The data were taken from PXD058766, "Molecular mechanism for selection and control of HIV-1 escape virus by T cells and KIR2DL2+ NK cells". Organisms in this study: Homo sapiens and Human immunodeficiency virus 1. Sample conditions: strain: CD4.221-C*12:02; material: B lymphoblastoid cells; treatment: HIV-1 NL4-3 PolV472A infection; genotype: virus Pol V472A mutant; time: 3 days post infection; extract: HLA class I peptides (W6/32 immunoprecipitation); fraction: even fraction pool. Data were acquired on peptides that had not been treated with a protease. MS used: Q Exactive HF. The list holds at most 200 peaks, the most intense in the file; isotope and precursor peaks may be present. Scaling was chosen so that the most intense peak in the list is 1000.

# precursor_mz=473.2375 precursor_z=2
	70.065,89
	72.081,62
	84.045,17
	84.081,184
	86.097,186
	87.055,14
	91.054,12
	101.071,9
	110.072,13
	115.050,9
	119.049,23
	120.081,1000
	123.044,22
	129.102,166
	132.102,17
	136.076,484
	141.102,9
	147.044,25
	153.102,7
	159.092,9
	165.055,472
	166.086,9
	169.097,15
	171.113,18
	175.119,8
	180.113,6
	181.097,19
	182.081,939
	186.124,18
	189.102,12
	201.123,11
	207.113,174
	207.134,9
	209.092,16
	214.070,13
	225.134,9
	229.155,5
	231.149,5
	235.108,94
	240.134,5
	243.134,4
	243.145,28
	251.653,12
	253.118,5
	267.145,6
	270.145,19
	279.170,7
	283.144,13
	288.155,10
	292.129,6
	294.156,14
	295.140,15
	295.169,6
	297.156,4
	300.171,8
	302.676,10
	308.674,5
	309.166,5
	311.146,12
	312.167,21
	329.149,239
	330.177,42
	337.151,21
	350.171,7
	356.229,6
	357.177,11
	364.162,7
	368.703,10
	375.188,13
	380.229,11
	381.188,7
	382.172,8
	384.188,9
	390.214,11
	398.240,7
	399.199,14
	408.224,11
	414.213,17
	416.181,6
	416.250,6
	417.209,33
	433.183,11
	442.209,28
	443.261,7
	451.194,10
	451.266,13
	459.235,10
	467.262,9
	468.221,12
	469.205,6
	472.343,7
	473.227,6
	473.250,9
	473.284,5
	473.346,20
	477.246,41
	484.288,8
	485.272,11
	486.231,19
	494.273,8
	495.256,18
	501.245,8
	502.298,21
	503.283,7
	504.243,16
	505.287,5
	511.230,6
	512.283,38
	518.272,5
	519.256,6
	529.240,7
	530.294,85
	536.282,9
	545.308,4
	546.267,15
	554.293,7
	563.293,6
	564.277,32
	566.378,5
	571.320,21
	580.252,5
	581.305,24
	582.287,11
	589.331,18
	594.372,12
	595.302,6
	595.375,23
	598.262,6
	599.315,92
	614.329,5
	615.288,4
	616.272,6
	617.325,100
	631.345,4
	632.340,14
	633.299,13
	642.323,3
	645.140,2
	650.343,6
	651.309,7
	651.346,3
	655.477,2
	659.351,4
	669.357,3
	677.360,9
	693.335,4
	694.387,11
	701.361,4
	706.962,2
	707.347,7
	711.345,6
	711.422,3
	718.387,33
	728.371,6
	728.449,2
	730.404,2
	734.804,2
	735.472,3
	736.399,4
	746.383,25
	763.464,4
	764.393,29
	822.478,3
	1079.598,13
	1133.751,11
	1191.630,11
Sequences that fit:
1. GGKSSISFY	firm
Modifications: none
Elemental formula: C43H64N10O14
Monoisotopic mass: 944.4603 Da
Matched intensity: 66%
Bond coverage: 7 of 8
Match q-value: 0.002
Protein: Jupiter microtubule associated homolog 2 (JPT2, Q9H910)
Protein's organism: Homo sapiens
Measured neutral mass: 944.460 Da
Assigned peaks:
imm. F	120.08
y(1)	182.08
imm. Y	136.08
y(2)	329.15
imm. L/I	86.10
imm. K-NH3	84.08
internal SF-CO	207.11
b(7)	617.33
internal SF	235.11
b(7)-H2O	599.32
b(6)	530.29
b(4)	330.18
b(6)-H2O	512.28
b(5)	417.21
b(8)	764.39
b(3)	243.15
b(8)-H2O	746.38
b(4)-H2O	312.17
a(6)	502.30
internal SSI-H2O	270.15
internal GK	186.12
a(7)	589.33
b(5)-H2O	399.20
a(2)	87.06
internal SSIS	375.19
internal SI	201.12
internal SSI	288.16
b(3)-H2O	225.13
b(2)	115.05
internal KSSI	416.25
y(3)	416.18
b(7)++	309.17
a(8)	736.40